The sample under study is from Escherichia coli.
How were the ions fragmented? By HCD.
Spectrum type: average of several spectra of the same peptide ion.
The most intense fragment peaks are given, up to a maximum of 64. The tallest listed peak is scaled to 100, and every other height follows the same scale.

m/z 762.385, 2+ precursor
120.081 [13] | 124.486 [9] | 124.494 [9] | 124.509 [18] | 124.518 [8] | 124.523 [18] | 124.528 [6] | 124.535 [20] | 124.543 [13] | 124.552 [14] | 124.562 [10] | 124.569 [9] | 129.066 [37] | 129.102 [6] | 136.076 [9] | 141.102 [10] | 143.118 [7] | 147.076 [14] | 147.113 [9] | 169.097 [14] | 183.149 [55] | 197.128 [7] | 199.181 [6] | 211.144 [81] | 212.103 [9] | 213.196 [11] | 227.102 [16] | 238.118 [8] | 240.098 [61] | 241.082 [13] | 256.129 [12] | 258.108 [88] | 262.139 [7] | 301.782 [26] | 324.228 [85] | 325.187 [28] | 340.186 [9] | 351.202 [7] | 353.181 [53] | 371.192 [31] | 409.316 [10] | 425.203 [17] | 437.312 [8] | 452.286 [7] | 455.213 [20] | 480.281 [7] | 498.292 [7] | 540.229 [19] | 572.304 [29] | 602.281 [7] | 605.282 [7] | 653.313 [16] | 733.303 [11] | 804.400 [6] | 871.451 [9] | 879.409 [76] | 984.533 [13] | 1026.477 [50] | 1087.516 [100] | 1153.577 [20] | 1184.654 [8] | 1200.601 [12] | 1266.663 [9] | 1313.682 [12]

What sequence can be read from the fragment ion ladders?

Converting the precursor at m/z 762.385 (2+) to neutral mass gives 1522.755 Da.

y series, read from the C-terminus, starting from water plus a proton (19.018):
y1 147.113: +128.095 = K
y2 262.139: +115.026 = D
y3 425.203: +163.064 = Y
y4 540.229: +115.026 = D
y5 653.313: +113.084 = L/I
y7 879.409: +226.096 = a gap (could be E + P, in either order)
y8 1026.477: +147.068 = F
y9 1153.577: +127.100 = L/I(+14.02)
y10 1266.663: +113.086 = L/I
End of the y ladder to MH+: 257.10 = a gap (could be A + W, or E + Q, in either order)

b series, read from the N-terminus, starting from a proton (1.007):
b2 258.108: +257.101 = a gap (could be A + W, or E + Q, in either order)
b3 371.192: +113.084 = L/I
b4 498.292: +127.100 = L/I(+14.02)
b(n) 871.451: +373.159 = an unread stretch
b(n) 984.533: +113.082 = L/I

So far the sequence reads [257.101]LL(me)F[226.096]LDYDK, with masses in place of the unread parts. L is written for L/I.

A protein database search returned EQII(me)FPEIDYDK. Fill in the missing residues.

- EQ: calculated 257.101, observed 257.101
- PE: calculated 226.095, observed 226.096
Its calculated mass is 1522.756 Da, and the precursor gives 1522.755.

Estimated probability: 99%
Fragment ions:
| m/z | ion |
|---|---|
| 120.081 | immonium F |
| 129.102 | y1-H2O |
| 136.076 | immonium Y |
| 147.113 | y1 |
| 240.098 | b2-H2O |
| 241.082 | b2-NH3 |
| 258.108 | b2 |
| 262.139 | y2 |
| 340.186 | int(PEI) |
| 353.181 | b3-H2O |
| 371.192 | b3 |
| 425.203 | y3 |
| 455.213 | int(PEID) |
| 480.281 | b4-H2O |
| 498.292 | b4 |
| 540.229 | y4 |
| 653.313 | y5 |
| 733.303 | int(PEIDYD) |
| 871.451 | b7 |
| 879.409 | y7 |
| 984.533 | b8 |
| 1026.477 | y8 |
| 1153.577 | y9 |
| 1266.663 | y10 |